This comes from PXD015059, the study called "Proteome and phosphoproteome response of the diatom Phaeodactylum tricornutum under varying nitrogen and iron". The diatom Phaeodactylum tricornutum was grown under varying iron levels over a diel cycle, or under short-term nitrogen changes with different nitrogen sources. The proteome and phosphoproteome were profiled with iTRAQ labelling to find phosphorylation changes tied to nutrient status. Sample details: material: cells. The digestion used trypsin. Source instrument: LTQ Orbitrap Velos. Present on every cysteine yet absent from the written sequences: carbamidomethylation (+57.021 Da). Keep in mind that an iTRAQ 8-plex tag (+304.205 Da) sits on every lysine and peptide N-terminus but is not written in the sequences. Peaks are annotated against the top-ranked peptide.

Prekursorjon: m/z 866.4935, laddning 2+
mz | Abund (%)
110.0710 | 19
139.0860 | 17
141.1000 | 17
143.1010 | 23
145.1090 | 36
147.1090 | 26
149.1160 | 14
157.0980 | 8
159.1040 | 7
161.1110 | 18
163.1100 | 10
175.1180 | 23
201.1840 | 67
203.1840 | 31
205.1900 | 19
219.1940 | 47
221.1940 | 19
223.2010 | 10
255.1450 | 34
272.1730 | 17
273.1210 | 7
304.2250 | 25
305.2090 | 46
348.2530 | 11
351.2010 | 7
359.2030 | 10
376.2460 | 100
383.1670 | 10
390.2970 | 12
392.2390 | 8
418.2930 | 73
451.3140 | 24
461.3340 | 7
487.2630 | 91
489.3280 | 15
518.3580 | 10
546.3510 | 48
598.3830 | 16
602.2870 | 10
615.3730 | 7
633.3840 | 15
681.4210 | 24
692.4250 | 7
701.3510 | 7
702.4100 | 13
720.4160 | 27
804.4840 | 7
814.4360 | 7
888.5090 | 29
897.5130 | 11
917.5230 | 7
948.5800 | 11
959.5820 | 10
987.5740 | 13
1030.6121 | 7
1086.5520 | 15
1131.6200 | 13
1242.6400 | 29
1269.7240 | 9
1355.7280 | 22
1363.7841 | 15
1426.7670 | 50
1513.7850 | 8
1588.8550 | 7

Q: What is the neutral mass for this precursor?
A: (m/z − 1.00728) × 2 = 1730.972 Da.

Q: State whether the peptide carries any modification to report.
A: Yes, this peptide has oxidation on M8.

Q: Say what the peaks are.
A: [(451.3140, "y1"), (598.3830, "y2"), (418.2930, "b1"), (546.3510, "b2"), (633.3840, "b3"), (720.4160, "b4"), (888.5090, "b6"), (987.5740, "b7"), (681.4210, "y3-64"), (948.5800, "y6-64"), (615.3730, "b3-18"), (702.4100, "b4-18"), (390.2970, "a1"), (518.3580, "a2"), (692.4250, "a4"), (959.5820, "a7"), (305.2090, "cleaved tag")]

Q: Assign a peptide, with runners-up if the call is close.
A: IQSSPAVM(ox)FK [highly likely]
Likely co-fragmented peptide: AIGVNSALVDQSPR (2+), giving y1 175.1180, y3 359.2030, y4 487.2630, b2 489.3280, y5 602.2870, y6 701.3510, y7 814.4360, b8 1030.6121, y10 1086.5520, y12 1242.6400, y13 1355.7280